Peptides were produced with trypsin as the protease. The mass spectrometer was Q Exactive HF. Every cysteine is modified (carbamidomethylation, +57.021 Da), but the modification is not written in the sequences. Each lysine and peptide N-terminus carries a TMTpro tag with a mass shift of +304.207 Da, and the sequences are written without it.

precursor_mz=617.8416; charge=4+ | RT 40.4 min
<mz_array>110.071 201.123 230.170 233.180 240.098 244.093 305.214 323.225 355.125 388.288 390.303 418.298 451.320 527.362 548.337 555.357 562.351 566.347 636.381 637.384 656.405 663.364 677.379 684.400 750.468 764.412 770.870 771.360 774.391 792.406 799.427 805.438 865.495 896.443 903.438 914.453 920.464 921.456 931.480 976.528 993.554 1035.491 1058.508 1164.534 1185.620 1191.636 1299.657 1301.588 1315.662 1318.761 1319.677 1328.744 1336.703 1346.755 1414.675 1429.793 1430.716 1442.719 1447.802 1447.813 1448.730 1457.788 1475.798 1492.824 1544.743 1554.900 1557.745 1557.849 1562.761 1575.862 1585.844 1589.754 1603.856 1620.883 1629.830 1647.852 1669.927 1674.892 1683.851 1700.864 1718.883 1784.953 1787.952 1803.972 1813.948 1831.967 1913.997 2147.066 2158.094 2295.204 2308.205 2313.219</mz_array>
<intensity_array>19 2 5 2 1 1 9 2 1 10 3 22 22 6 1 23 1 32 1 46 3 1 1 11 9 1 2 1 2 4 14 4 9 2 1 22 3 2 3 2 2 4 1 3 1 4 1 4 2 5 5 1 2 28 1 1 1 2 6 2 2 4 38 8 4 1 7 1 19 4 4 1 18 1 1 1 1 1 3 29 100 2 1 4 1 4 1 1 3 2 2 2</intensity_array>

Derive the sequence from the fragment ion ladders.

In neutral form, the 4+ precursor at m/z 617.8416 has a mass of 2467.337 Da.

y ions: C-terminus first, starting mass water plus a proton (19.018):
y1 451.320: +432.302 = K(+304.21)
y2 566.347: +115.027 = D
y3 637.384: +71.037 = A
y4 750.468: +113.084 = L/I
y5 865.495: +115.027 = D
y6 993.554: +128.059 = Q
y8 1554.900: +561.346 = a gap consistent with E + K(+304.21)
y9 1669.927: +115.027 = D
y10 1784.953: +115.026 = D
y11 1913.997: +129.044 = E
From: last y ion; to: whole peptide (MH+); difference: 554.35 = a gap consistent with H + L/I, after taking off the terminal +304.21

b ions in order from the N-terminus, measured from a proton (1.007):
b1 418.298: +417.291 = L/I with the terminal +304.21
b2 555.357: +137.059 = H
b3 684.400: +129.043 = E
b4 799.427: +115.027 = D
b5 914.453: +115.026 = D
b6 1346.755: +432.302 = K(+304.21)
b7 1475.798: +129.043 = E
b8 1603.856: +128.058 = Q
b9 1718.883: +115.027 = D
b10 1831.967: +113.084 = L/I
Delta mass, final b ion to full peptide (MH+ minus water): 618.37 = a gap consistent with K(+304.21) + W

The matched peptide is LHEDDKEQDIADK, calculated mass 2467.338 Da. These steps cannot tell L from I.

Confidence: very strong, 99%
Fragment assignments: 451.320: y1, 566.347: y2, 637.384: y3, 750.468: y4, 865.495: y5, 993.554: y6, 1554.900: y8, 1669.927: y9, 1784.953: y10, 1913.997: y11, 418.298: b1, 555.357: b2, 684.400: b3, 799.427: b4, 914.453: b5, 1346.755: b6, 1475.798: b7, 1603.856: b8, 1718.883: b9, 1831.967: b10, 548.337: y2-18, 976.528: y6-17, 896.443: b5-18, 1328.744: b6-18, 1457.788: b7-18, 1585.844: b8-18, 1700.864: b9-18, 1813.948: b10-18, 390.303: a1, 527.362: a2, 656.405: a3, 1318.761: a6, 1447.802: a7, 1575.862: a8, 1803.972: a10, 244.093: internal QD, 562.351: internal KE, 663.364: internal DDK, 677.379: internal DKE, 792.406: internal EDDK, 805.438: internal DKEQ, 110.071: H immonium, 305.214: whole tag